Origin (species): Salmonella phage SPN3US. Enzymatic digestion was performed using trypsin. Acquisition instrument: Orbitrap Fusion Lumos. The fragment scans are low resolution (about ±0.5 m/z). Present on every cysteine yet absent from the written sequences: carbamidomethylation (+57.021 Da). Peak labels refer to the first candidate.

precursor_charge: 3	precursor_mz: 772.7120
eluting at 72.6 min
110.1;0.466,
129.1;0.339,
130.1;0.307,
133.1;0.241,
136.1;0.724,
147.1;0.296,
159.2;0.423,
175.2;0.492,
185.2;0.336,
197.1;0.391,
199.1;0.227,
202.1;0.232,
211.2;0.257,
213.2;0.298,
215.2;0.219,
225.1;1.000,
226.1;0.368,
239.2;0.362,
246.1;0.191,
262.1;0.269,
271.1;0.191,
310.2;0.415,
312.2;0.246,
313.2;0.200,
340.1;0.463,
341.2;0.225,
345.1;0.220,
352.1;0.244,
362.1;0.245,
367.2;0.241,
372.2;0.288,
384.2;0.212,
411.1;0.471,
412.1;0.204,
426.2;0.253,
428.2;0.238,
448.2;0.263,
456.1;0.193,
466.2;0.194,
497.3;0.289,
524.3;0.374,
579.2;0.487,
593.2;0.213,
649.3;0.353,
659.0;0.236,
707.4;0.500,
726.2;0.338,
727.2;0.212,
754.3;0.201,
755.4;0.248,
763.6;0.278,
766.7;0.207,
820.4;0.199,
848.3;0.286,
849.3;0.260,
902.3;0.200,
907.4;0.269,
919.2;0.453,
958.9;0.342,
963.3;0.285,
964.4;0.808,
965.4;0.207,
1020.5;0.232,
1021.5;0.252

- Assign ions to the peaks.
  110.1 Imm-H | 136.1 Imm-Y | 159.2 Imm-W | 175.2 y(1) | 202.1 b(2) | 362.1 b(3) | 448.2 y(3)-H2O | 466.2 y(3) | 579.2 y(4) | 707.4 y(5) | 766.7 parent-H2O+++ | 820.4 y(6) | 907.4 y(7) | 964.4 y(8) | 965.4 y(8) isotope

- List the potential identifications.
  - SNCLITHQPDWGSIQIQYR (prob. 99%)